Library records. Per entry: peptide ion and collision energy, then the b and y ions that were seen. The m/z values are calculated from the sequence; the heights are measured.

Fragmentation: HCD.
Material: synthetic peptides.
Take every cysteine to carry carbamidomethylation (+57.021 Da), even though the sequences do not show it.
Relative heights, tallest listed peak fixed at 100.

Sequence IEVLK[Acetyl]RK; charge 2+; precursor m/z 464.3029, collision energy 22
* 147.113 (9%) y1
* 243.134 (78%) b2
* 303.214 (7%) y2
* 342.202 (19%) b3
* 343.240 (100%) y5(2+)
* 391.250 (4%) b6(2+)
* 407.761 (53%) y6(2+)
* 473.319 (22%) y3
* 586.404 (44%) y4
* 685.472 (97%) y5
* 781.493 (11%) b6
* 814.515 (26%) y6

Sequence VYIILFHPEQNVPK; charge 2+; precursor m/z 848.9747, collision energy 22
* 244.166 (100%) y2
* 263.139 (17%) b2
* 343.234 (4%) y3
* 376.223 (29%) b3
* 489.307 (29%) b4
* 585.336 (4%) y5
* 602.391 (16%) b5
* 604.825 (15%) y10(2+)
* 661.367 (19%) y11(2+)
* 677.861 (10%) b11(2+)
* 717.909 (24%) y12(2+)
* 749.460 (18%) b6
* 799.440 (4%) y13(2+)
* 811.431 (70%) y7
* 886.519 (41%) b7
* 948.490 (56%) y8
* 1095.558 (53%) y9
* 1208.642 (26%) y10
* 1321.726 (13%) y11
* 1354.715 (10%) b11
* 1453.784 (88%) b12

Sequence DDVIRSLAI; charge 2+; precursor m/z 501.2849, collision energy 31
* 132.102 (82%) y1
* 203.139 (55%) y2
* 231.061 (44%) b2
* 300.161 (1%) b5(2+)
* 330.130 (23%) b3
* 343.677 (4%) b6(2+)
* 400.219 (2%) b7(2+)
* 435.738 (2%) b8(2+)
* 443.214 (1%) b4
* 559.356 (42%) y5
* 599.315 (11%) b5
* 672.440 (100%) y6
* 686.347 (25%) b6
* 771.509 (39%) y7
* 799.431 (70%) b7
* 870.468 (98%) b8
* 886.536 (1%) y8

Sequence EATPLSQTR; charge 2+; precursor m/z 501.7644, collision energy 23
* 175.119 (2%) y1
* 201.087 (11%) b2
* 276.167 (5%) y2
* 302.135 (19%) b3
* 351.201 (100%) y6(2+)
* 401.725 (35%) y7(2+)
* 404.225 (7%) y3
* 491.257 (32%) y4
* 512.271 (1%) b5
* 604.341 (8%) y5
* 701.394 (88%) y6
* 802.442 (11%) y7

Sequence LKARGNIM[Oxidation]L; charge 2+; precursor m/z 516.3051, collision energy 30
* 132.102 (9%) y1
* 242.186 (7%) b2
* 279.137 (34%) y2
* 377.240 (26%) b7(2+)
* 392.221 (4%) y3
* 450.758 (100%) b8(2+)
* 459.763 (41%) y8(2+)
* 469.325 (3%) b4
* 640.389 (12%) b6
* 719.387 (3%) y6
* 753.473 (38%) b7
* 790.424 (41%) y7
* 900.508 (7%) b8
* 918.519 (6%) y8

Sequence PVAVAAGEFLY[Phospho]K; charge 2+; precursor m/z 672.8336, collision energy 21
* 147.113 (8%) y1
* 197.128 (51%) b2
* 268.166 (53%) b3
* 367.234 (61%) b4
* 390.142 (17%) y2
* 438.271 (44%) b5
* 503.227 (8%) y3
* 509.308 (46%) b6
* 566.330 (6%) b7
* 574.773 (8%) y10(2+)
* 624.307 (2%) y11(2+)
* 650.295 (15%) y4
* 695.372 (12%) b8
* 779.338 (7%) y5
* 836.359 (63%) y6
* 842.441 (6%) b9
* 907.396 (66%) y7
* 955.525 (12%) b10
* 978.433 (100%) y8
* 1077.502 (42%) y9
* 1148.539 (94%) y10
* 1198.554 (8%) b11
* 1247.607 (4%) y11

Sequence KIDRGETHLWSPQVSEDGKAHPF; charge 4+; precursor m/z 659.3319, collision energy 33
* 166.086 (4%) y1
* 263.139 (100%) y2
* 300.169 (4%) y5(2+)
* 328.679 (8%) y6(2+)
* 357.213 (2%) b3
* 386.193 (7%) y7(2+)
* 400.198 (8%) y3
* 412.888 (1%) b10(3+)
* 441.898 (8%) b11(3+)
* 450.714 (3%) y8(2+)
* 469.246 (41%) b8(2+)
* 471.235 (7%) y4
* 474.249 (11%) b12(3+)
* 494.230 (11%) y9(2+)
* 516.935 (9%) b13(3+)
* 525.788 (45%) b9(2+)
* 543.764 (3%) y10(2+)
* 578.969 (2%) b15(3+)
* 607.794 (2%) y11(2+)
* 612.301 (1%) y16(3+)
* 618.828 (23%) b10(2+)
* 645.983 (2%) y17(3+)
* 656.320 (25%) y12(2+)
* 662.344 (58%) b11(2+)
* 699.378 (7%) b6
* 699.836 (7%) y13(2+)
* 710.870 (9%) b12(2+)
* 771.378 (12%) y7
* 774.900 (38%) b13(2+)
* 791.396 (9%) b21(3+)
* 792.876 (4%) y14(2+)
* 800.426 (2%) b7
* 824.434 (10%) b14(2+)
* 849.418 (2%) y15(2+)
* 867.950 (2%) b15(2+)
* 900.421 (7%) y8
* 937.485 (6%) b8
* 987.453 (16%) y9
* 989.984 (2%) b17(2+)
* 1050.569 (6%) b9
* 1086.521 (5%) y10
* 1236.648 (2%) b10